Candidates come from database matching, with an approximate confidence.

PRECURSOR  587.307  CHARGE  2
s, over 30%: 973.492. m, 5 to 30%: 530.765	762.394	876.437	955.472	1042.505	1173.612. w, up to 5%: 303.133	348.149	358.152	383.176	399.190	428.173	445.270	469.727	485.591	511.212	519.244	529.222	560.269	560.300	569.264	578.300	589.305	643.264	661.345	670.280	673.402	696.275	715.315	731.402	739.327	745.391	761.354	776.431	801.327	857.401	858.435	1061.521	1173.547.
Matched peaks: y4 445.270; y5 +D 560.300; y6 +T 661.345; y7 +T 762.394; y8 +N 876.437; y9 +P 973.492; y10²⁺ +S 530.765; y8-H2O 858.435; y9-H2O 955.472; y10-H2O 1042.505; precursor-H2O²⁺ 578.300; internal PNTTD 529.222; internal PNTTDN 643.264
Proposed sequence: ISPNTTDNAIK (secure, 99%)
Elemental formula: C49H84N14O19; Calculated monoisotopic mass: 1172.6037 Da; Cleavages seen: 7 of 10; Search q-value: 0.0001; Protein match: E3 ubiquitin-protein ligase PIB1 (PIB1, Q06651); Residues whose order the peaks leave open: N8-K11

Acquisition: The origin of the sample is Saccharomyces cerevisiae. Experimental condition: strain: BY4741; material: isolated vacuoles; genotype: vps35 deletion; time: stationary phase. Proteolysis was carried out with trypsin. Acquisition was done on timsTOF Pro.